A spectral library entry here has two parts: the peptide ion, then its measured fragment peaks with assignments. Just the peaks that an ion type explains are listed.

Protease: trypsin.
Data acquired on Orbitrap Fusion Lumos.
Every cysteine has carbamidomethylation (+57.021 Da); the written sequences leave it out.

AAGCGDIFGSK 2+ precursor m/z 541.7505
115.086|32 = a2
120.081|5 = imm. F
129.102|11 = y1-H2O
130.086|6 = y1-NH3
133.043|9 = imm. C(cam)
143.081|29 = b2
147.113|19 = y1
200.103|5 = b3
218.059|11 = int(GC)
234.145|5 = y2
291.167|25 = y3
333.087|5 = int(CGD)
390.109|5 = int(GCGD)
438.236|39 = y4
551.320|23 = y5
666.346|14 = y6
723.368|99 = y7
883.400|54 = y8
940.417|100 = y9
1011.462|9 = y10
Probability correct: 99%

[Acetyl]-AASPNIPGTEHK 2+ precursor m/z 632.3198
147.113|2 = y1
184.108|3 = int(PN-CO)
185.092|31 = b2
212.103|32 = int(PN)
244.129|7 = a3
254.114|3 = b3-H2O
266.161|4 = y2-H2O
272.124|8 = b3
284.172|10 = y2
299.136|4 = int(SPN)
325.188|12 = int(PNI)
385.173|2 = int(PGTE)
412.219|3 = int(SPNI)
465.214|2 = b5-H2O
483.223|2 = b5
488.250|2 = y9-NH3++
522.231|12 = int(PGTEH)
571.283|5 = y5
650.325|14 = y6-H2O
668.336|100 = y6
781.424|12 = y7
878.440|2 = y8-NH3
895.459|9 = y8
974.502|3 = y9-H2O
975.493|4 = y9-NH3
992.515|60 = y9
1079.544|4 = y10
Probability correct: 99%

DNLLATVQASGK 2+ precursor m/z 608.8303
129.102|12 = y1-H2O
147.113|6 = y1
173.129|3 = int(TV-CO)
201.124|3 = int(TV)
202.082|9 = a2
204.135|3 = y2
212.067|8 = b2-H2O
213.051|8 = b2-NH3
228.134|4 = int(NL)
230.077|100 = b2
291.167|14 = y3
315.167|9 = a3
326.136|3 = b3-NH3
343.162|36 = b3
362.204|18 = y4
400.218|5 = int(ATVQ)
473.237|10 = y5-NH3
490.262|17 = y5
589.331|13 = y6
690.380|34 = y7
743.404|10 = y8-H2O
761.416|87 = y8
856.496|6 = y9-H2O
874.500|47 = y9
987.586|7 = y10
Probability correct: 99%

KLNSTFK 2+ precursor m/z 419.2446
120.081|53 = imm. F
129.102|100 = y1-H2O
130.086|35 = y1-NH3
147.113|59 = y1
294.183|25 = y2
395.233|10 = y3
482.265|12 = y4
579.282|10 = y5-NH3
596.308|38 = y5
709.390|58 = y6
Probability correct: 99%